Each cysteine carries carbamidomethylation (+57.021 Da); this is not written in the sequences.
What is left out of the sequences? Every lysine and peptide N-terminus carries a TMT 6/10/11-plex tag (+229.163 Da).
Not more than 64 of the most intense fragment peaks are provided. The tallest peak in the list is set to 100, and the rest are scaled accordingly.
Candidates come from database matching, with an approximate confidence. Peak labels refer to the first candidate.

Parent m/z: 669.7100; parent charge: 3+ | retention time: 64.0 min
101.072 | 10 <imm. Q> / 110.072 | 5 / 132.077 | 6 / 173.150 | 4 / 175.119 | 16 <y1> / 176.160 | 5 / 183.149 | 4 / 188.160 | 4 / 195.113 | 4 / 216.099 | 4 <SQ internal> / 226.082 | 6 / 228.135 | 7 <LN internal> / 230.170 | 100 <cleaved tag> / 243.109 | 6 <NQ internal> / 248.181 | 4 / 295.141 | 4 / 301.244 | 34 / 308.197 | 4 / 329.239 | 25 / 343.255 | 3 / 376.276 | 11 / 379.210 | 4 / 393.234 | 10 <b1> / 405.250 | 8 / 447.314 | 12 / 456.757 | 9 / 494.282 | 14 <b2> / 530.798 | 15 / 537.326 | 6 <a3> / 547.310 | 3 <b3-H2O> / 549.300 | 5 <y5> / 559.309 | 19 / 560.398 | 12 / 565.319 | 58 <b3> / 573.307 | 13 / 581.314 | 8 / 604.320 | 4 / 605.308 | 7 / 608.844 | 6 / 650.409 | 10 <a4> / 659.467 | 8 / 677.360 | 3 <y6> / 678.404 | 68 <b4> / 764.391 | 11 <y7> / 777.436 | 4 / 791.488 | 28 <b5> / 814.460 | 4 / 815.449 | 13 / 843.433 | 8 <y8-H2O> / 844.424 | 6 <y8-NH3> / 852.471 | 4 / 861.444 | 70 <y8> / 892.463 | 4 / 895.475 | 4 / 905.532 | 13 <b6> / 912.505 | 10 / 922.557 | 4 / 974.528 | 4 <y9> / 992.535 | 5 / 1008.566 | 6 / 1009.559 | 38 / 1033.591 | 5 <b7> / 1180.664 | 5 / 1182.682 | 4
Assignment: YTAILNQIPSQSSSIR
ID confidence: 99%
Mods: only the fixed ones | Share of listed intensity explained: 57% | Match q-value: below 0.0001 | Protein match: Collagen alpha-1(XIV) chain (Col14a1, Q80X19)
Probably mixed in: VPPPLPQFGR (2+), giving 379.210 -> y3; 604.320 -> y5; 814.460 -> y7; 1008.566 -> y9

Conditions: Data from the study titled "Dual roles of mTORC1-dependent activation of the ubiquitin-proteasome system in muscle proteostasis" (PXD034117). The sample was taken from Mus musculus. Sample conditions: material: skeletal muscle. Digest: trypsin. The spectra were recorded on Q Exactive HF.